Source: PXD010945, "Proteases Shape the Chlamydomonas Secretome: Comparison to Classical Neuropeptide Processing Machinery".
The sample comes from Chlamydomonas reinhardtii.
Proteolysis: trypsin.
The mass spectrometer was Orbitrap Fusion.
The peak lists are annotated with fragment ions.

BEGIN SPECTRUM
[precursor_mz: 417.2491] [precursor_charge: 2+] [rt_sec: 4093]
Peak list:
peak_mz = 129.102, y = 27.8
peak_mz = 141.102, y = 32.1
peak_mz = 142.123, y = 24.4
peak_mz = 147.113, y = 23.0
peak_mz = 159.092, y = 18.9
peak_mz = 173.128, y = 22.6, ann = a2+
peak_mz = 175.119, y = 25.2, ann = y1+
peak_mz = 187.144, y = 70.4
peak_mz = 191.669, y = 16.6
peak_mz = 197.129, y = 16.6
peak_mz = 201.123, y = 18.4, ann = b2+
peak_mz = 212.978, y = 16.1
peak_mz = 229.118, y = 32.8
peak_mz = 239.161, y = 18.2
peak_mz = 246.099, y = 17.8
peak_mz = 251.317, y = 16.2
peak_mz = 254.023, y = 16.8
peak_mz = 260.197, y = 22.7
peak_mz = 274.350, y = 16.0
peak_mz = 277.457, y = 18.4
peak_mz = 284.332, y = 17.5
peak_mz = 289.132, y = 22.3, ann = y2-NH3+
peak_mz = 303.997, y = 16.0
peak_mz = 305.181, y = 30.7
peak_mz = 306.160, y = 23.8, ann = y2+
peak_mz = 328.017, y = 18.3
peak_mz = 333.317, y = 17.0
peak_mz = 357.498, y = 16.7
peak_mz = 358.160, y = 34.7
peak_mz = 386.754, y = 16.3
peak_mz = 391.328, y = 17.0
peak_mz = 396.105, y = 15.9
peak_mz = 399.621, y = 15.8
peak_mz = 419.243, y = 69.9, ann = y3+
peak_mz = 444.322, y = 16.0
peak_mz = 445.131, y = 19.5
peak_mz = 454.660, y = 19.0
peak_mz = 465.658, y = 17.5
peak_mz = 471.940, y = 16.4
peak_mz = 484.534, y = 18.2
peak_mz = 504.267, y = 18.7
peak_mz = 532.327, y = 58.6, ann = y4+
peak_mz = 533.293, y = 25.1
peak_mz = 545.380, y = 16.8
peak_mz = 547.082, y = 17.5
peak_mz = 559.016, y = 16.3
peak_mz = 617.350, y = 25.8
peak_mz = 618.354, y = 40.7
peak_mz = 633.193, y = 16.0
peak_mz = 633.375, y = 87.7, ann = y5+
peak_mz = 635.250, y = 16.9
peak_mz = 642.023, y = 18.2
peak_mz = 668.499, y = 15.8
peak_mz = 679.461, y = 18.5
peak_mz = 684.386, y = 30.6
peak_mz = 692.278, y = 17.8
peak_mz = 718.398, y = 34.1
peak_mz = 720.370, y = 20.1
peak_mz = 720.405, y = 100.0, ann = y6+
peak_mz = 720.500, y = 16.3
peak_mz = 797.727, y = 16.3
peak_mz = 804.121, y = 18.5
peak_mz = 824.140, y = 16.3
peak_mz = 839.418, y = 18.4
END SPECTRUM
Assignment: LSTLLMR
Estimated confidence: 99%
Formula: C36H68N10O10S | Precursor error: -0.5 ppm | Backbone bonds with an ion: 6 of 6 | Protein: Sucrose phosphatase-like domain-containing protein (CHLRE_09g396500v5, A0A2K3DD66) | Position in protein: 70-76 | Protein's organism: Chlamydomonas reinhardtii | Observed mass: 832.484 Da | Residues the ladder does not order: none